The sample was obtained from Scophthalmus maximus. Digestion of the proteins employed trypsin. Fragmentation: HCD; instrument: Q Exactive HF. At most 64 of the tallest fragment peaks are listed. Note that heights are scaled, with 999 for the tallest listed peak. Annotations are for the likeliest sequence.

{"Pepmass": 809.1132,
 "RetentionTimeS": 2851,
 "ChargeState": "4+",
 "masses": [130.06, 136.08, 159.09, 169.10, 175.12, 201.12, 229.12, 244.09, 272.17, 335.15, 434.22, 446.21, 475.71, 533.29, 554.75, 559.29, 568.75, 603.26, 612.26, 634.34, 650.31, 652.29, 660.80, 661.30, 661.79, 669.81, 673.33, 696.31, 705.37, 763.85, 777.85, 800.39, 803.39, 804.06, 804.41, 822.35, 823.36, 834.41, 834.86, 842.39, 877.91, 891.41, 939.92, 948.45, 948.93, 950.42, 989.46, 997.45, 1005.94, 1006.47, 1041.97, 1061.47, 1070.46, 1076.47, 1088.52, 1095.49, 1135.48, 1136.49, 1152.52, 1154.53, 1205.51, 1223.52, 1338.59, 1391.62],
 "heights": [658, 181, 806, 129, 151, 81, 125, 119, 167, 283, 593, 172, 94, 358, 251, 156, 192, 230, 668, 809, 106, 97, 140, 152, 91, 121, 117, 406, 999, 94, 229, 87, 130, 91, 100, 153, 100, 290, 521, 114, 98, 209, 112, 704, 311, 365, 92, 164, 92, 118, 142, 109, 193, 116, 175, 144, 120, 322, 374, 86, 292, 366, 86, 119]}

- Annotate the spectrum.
  imm Y 136.08
imm W 159.09
PA internal 169.10
y1 175.12
a2 201.12
b2 229.12
DQ internal 244.09
y2 335.15
y3 434.22
PAYN internal 446.21
b8²⁺ 475.71
y4 533.29
PAYNL internal 559.29
b9²⁺ 568.75
b10-H2O²⁺ 603.26
b10²⁺ 612.26
y5 634.34
b5 650.31
b11-NH3²⁺ 652.29
b11²⁺ 660.80
y11-NH3²⁺ 661.30
y11²⁺ 669.81
PAYNLN internal 673.33
b12²⁺ 696.31
y6 705.37
b13²⁺ 777.85
b7 822.35
y7 834.41
b14²⁺ 834.86
b15²⁺ 891.41
b16-NH3²⁺ 939.92
y8 948.45
y16-NH3²⁺ 948.93
b8 950.42
y17-NH3²⁺ 997.45
b18-NH3²⁺ 1061.47
y10-CH4SO 1088.52
y9 1095.49
y10-NH3 1135.48
b9 1136.49
y10 1152.52
b10-H2O 1205.51
b10 1223.52
y11 1338.59
b12 1391.62

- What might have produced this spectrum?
  VEFHHGDQWSPAYNLNWGM(ox)NEATVVC(cam)R (prob. 0.99)

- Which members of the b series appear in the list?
  b2, b5, b7, b8, b9, b10, b11, b12, b13, b14 and b15.

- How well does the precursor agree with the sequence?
  With a calculated m/z of 809.1134, the error comes to -0.2 ppm.

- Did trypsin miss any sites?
  None.